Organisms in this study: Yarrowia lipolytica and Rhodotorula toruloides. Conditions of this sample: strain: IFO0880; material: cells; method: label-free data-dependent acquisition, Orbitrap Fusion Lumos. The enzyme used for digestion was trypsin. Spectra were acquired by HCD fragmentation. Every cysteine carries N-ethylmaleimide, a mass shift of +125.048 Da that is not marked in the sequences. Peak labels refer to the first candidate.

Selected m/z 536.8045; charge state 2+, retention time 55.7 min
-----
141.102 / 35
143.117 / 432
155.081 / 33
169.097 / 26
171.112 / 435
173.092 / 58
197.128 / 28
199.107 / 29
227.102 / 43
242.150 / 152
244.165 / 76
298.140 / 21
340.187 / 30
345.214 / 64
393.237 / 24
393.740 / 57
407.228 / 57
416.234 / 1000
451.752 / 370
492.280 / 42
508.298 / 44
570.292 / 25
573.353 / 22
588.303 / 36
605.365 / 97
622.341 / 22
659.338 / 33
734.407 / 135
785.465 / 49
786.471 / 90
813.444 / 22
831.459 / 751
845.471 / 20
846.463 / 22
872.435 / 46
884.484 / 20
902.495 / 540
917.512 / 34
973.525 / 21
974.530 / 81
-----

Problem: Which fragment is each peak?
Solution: internal-AP-CO (141.102), a2 (143.117), internal-AP (169.097), b2 (171.112), internal-TP (199.107), internal-PE (227.102), b3 (242.150), y2 (244.165), internal-APE (298.140), internal-PEL (340.187), y3 (345.214), y7-H2O²⁺ (407.228), y7²⁺ (416.234), y8²⁺ (451.752), y4 (492.280), internal-PELFT (588.303), y5 (605.365), y6 (734.407), y7-H2O (813.444), y7 (831.459), y8-H2O (884.484), y8 (902.495)

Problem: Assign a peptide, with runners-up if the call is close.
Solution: AVAPELFTPK [99%]

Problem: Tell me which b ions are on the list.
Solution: b2 and b3.